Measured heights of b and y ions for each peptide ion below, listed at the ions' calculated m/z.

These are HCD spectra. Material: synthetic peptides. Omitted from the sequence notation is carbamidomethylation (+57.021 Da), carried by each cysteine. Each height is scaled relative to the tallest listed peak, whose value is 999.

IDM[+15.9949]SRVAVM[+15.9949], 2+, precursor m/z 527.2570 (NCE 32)
m=166.0532;h=999 (y1)
m=229.1183;h=150 (b2)
m=265.1216;h=260 (y2)
m=310.1471;h=20 (b5 2+)
m=336.1588;h=30 (y3)
m=359.6812;h=40 (b6 2+)
m=376.1537;h=30 (b3)
m=395.1998;h=50 (b7 2+)
m=413.2015;h=10 (y7 2+)
m=435.2272;h=10 (y4)
m=470.7150;h=20 (y8 2+)
m=591.3283;h=40 (y5)
m=619.2868;h=90 (b5)
m=678.3604;h=190 (y6)
m=718.3552;h=70 (b6)
m=789.3923;h=310 (b7)
m=825.3958;h=200 (y7)
m=888.4608;h=350 (b8)
m=940.4227;h=460 (y8)

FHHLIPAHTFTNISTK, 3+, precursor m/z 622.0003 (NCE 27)
m=147.1128;h=70 (y1)
m=248.1605;h=70 (y2)
m=285.1346;h=999 (b2)
m=335.1925;h=80 (y3)
m=373.2108;h=10 (b6 2+)
m=408.7294;h=20 (b7 2+)
m=422.1935;h=210 (b3)
m=477.2589;h=140 (b8 2+)
m=524.7747;h=170 (y9 2+)
m=527.7827;h=90 (b9 2+)
m=535.2776;h=110 (b4)
m=560.2933;h=10 (y10 2+)
m=562.3195;h=20 (y5)
m=601.3169;h=20 (b10 2+)
m=608.8196;h=410 (y11 2+)
m=648.3616;h=180 (b5)
m=663.3672;h=90 (y6)
m=665.3617;h=230 (y12 2+)
m=708.8622;h=100 (b12 2+)
m=721.9037;h=160 (y13 2+)
m=765.4042;h=40 (b13 2+)
m=790.4332;h=899 (y14 2+)
m=810.4356;h=210 (y7)
m=816.4515;h=140 (b7)
m=911.4833;h=370 (y8)
m=1048.5422;h=50 (y9)
m=1119.5793;h=20 (y10)
m=1216.6321;h=310 (y11)
m=1329.7162;h=50 (y12)

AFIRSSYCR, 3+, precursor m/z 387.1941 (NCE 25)
m=175.1190;h=20 (y1)
m=219.1128;h=40 (b2)
m=335.1496;h=20 (y2)
m=414.6927;h=70 (y6 2+)
m=471.2347;h=999 (y7 2+)
m=498.2129;h=20 (y3)
m=544.7689;h=450 (y8 2+)
m=672.2770;h=20 (y5)

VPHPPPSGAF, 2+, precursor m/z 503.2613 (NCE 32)
m=166.0863;h=999 (y1)
m=197.1284;h=30 (b2)
m=237.1234;h=130 (y2)
m=294.1448;h=20 (y3)
m=334.1874;h=120 (b3)
m=381.1768;h=10 (y4)
m=385.2032;h=40 (b8 2+)
m=420.7218;h=30 (b9 2+)
m=431.2401;h=60 (b4)
m=453.7271;h=20 (y9 2+)
m=478.2296;h=30 (y5)
m=528.2929;h=50 (b5)
m=575.2824;h=50 (y6)
m=672.3351;h=100 (y7)
m=712.3777;h=30 (b7)
m=769.3992;h=310 (b8)
m=840.4363;h=310 (b9)
m=906.4468;h=10 (y9)

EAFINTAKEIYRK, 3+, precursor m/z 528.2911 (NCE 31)
m=147.1128;h=100 (y1)
m=201.0870;h=60 (b2)
m=290.1843;h=20 (y4 2+)
m=303.2139;h=10 (y2)
m=348.1554;h=20 (b3)
m=418.7531;h=50 (y6 2+)
m=454.2716;h=70 (y7 2+)
m=466.2773;h=80 (y3)
m=504.7955;h=190 (y8 2+)
m=561.8170;h=999 (y9 2+)
m=579.3613;h=70 (y4)
m=618.3589;h=579 (y10 2+)
m=691.8932;h=430 (y11 2+)
m=708.4039;h=110 (y5)
m=718.8802;h=10 (b12 2+)
m=727.4117;h=70 (y12 2+)
m=836.4988;h=50 (y6)
m=907.5359;h=40 (y7)
m=1008.5837;h=10 (y8)
m=1122.6266;h=20 (y9)

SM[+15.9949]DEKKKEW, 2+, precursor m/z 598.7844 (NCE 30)
m=205.0972;h=999 (y1)
m=235.0747;h=200 (b2)
m=334.1397;h=114 (y2)
m=350.1017;h=143 (b3)
m=424.2372;h=143 (y6 2+)
m=432.2182;h=114 (b7 2+)
m=462.2347;h=200 (y3)
m=479.1442;h=143 (b4)
m=481.7507;h=171 (y7 2+)
m=555.2684;h=200 (y8 2+)
m=718.4246;h=171 (y5)
m=735.3342;h=200 (b6)
m=847.4672;h=114 (y6)
m=863.4291;h=228 (b7)
m=962.4942;h=371 (y7)
m=992.4717;h=114 (b8)

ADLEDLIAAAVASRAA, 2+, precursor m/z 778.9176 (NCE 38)
m=187.0713;h=60 (b2)
m=300.1554;h=180 (b3)
m=317.1932;h=50 (y3)
m=404.2252;h=130 (y4)
m=429.1980;h=80 (b4)
m=475.2623;h=170 (y5)
m=544.2249;h=120 (b5)
m=574.3307;h=170 (y6)
m=645.3679;h=290 (y7)
m=657.3090;h=130 (b6)
m=716.4050;h=440 (y8)
m=770.3931;h=30 (b7)
m=787.4421;h=999 (y9)
m=900.5261;h=519 (y10)
m=1013.6102;h=170 (y11)
m=1128.6372;h=240 (y12)
m=1257.6797;h=80 (y13)

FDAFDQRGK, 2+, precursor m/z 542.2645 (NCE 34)
m=147.1128;h=320 (y1)
m=204.1343;h=40 (y2)
m=263.1026;h=989 (b2)
m=302.1641;h=30 (y5 2+)
m=334.1397;h=320 (b3)
m=360.2354;h=50 (y3)
m=375.6983;h=290 (y6 2+)
m=411.2169;h=490 (y7 2+)
m=468.7303;h=250 (y8 2+)
m=488.2939;h=999 (y4)
m=603.3209;h=659 (y5)
m=750.3893;h=639 (y6)
m=821.4265;h=899 (y7)
m=936.4534;h=549 (y8)

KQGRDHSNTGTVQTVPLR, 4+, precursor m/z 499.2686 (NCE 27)
m=175.1190;h=70 (y1)
m=193.1315;h=100 (y3 2+)
m=357.2189;h=30 (y6 2+)
m=385.2558;h=999 (y3)
m=394.8585;h=70 (b11 3+)
m=470.5675;h=50 (b13 3+)
m=484.3242;h=160 (y4)
m=504.2501;h=100 (b14 3+)
m=541.2603;h=100 (b10 2+)
m=585.3719;h=509 (y5)
m=591.7842;h=639 (b11 2+)
m=641.3184;h=470 (b12 2+)
m=705.3477;h=170 (b13 2+)
m=713.4304;h=200 (y6)
m=755.8715;h=150 (b14 2+)

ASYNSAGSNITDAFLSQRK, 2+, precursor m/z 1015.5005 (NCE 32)
m=159.0764;h=31 (b2)
m=303.2139;h=125 (y2)
m=322.1397;h=62 (b3)
m=431.2725;h=187 (y3)
m=436.1827;h=156 (b4)
m=518.3045;h=780 (y4)
m=523.2147;h=219 (b5)
m=594.2518;h=125 (b6)
m=631.3886;h=500 (y5)
m=651.2733;h=31 (b7)
m=718.8782;h=62 (y13 2+)
m=738.3053;h=31 (b8)
m=754.3968;h=94 (y14 2+)
m=778.4570;h=437 (y6)
m=797.9128;h=219 (y15 2+)
m=849.4941;h=999 (y7)
m=854.9343;h=125 (y16 2+)
m=936.4659;h=219 (y17 2+)
m=964.5211;h=343 (y8)
m=979.9819;h=94 (y18 2+)
m=1065.5687;h=905 (y9)
m=1178.6528;h=281 (y10)
m=1292.6957;h=343 (y11)
m=1379.7278;h=250 (y12)
m=1436.7493;h=656 (y13)
m=1507.7864;h=250 (y14)
m=1594.8184;h=156 (y15)

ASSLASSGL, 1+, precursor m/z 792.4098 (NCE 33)
m=132.1019;h=91 (y1)
m=159.0764;h=254 (b2)
m=189.1234;h=363 (y2)
m=246.1084;h=563 (b3)
m=276.1554;h=381 (y3)
m=359.1925;h=999 (b4)
m=363.1874;h=236 (y4)
m=430.2296;h=436 (b5)
m=434.2245;h=200 (y5)
m=517.2617;h=164 (b6)

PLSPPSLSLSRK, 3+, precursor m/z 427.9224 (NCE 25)
m=147.1128;h=20 (y1)
m=211.1441;h=200 (b2)
m=252.1686;h=40 (y4 2+)
m=295.6847;h=170 (y5 2+)
m=298.1761;h=80 (b3)
m=352.2267;h=80 (y6 2+)
m=390.2459;h=160 (y3)
m=395.2289;h=60 (b4)
m=444.2691;h=110 (y8 2+)
m=492.7955;h=769 (y9 2+)
m=503.3300;h=230 (y4)
m=536.3115;h=999 (y10 2+)
m=568.3271;h=10 (b11 2+)
m=579.3137;h=270 (b6)
m=590.3621;h=609 (y5)
m=592.8535;h=220 (y11 2+)
m=692.3978;h=70 (b7)
m=703.4461;h=80 (y6)
m=779.4298;h=30 (b8)
m=790.4781;h=80 (y7)
m=887.5309;h=200 (y8)
m=984.5837;h=20 (y9)